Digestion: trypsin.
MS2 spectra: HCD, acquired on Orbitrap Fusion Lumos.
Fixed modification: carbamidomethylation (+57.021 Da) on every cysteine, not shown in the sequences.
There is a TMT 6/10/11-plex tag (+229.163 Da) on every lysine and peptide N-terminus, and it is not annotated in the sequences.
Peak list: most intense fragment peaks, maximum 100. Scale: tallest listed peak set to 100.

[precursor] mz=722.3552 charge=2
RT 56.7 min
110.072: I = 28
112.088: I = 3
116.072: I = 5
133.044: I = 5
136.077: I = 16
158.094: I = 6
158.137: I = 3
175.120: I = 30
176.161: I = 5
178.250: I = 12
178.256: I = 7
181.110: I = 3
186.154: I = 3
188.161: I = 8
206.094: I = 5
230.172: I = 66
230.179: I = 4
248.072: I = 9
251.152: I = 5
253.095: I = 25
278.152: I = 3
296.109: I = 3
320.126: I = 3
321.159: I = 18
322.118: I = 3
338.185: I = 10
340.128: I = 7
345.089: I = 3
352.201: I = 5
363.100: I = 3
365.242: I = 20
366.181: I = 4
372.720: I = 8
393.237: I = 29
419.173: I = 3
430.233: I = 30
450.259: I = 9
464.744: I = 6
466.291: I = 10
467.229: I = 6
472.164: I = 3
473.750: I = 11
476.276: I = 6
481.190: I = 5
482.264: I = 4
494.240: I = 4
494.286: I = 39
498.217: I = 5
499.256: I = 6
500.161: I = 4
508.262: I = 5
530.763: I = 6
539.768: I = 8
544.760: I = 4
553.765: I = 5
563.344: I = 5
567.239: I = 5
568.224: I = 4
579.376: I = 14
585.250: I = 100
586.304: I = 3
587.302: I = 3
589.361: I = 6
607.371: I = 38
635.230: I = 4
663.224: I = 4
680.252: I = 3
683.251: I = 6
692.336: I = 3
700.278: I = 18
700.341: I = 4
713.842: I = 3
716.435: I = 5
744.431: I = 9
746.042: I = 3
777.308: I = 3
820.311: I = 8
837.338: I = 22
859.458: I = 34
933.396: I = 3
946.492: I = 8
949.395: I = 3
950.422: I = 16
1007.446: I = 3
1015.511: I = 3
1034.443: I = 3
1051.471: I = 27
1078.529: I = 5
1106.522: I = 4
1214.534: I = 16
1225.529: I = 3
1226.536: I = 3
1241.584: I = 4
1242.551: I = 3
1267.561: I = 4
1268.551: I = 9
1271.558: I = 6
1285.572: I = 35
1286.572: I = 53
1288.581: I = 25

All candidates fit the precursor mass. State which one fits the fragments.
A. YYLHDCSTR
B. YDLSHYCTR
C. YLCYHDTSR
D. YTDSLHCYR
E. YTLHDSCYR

YTLHDSCYR (E). A count of matched b and y ions gives 3 for A, 4 for B, 3 for C, 11 for D and 20 for E.

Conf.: secure, 99%
Annotated peaks:
y1 175.120
y2 338.185
y3 498.217
y4 585.250
y5 700.278
y6 837.338
y6++ 419.173
y7 950.422
y8 1051.471
b1 393.237
b2 494.286
b3 607.371
b4 744.431
b4++ 372.720
b5 859.458
b5++ 430.233
b6 946.492
b6++ 473.750
b7 1106.522
b7++ 553.765
y1-NH3 158.094
y2-NH3 321.159
y3-NH3 481.190
y4-H2O 567.239
y4-NH3 568.224
y5-NH3 683.251
y6-NH3 820.311
y7-NH3 933.396
y8-NH3 1034.443
b2-H2O 476.276
b3-H2O 589.361
b6-H2O++ 464.744
b7-H2O++ 544.760
a1 365.242
a2 466.291
a3 579.376
a4 716.435
a7 1078.529
precursor-NH3++ 713.842
int SC 248.072
int LH 251.152
int HD 253.095
int HDS-H2O 322.118
int HDS 340.128
int DSC-H2O 345.089
int TLH 352.201
int DSC 363.100
int LHD 366.181
int TLHD 467.229
int HDSC 500.161
imm H 110.072
imm R-NH3 112.088
imm C(cam) 133.044
imm Y 136.077
cleaved tag 230.172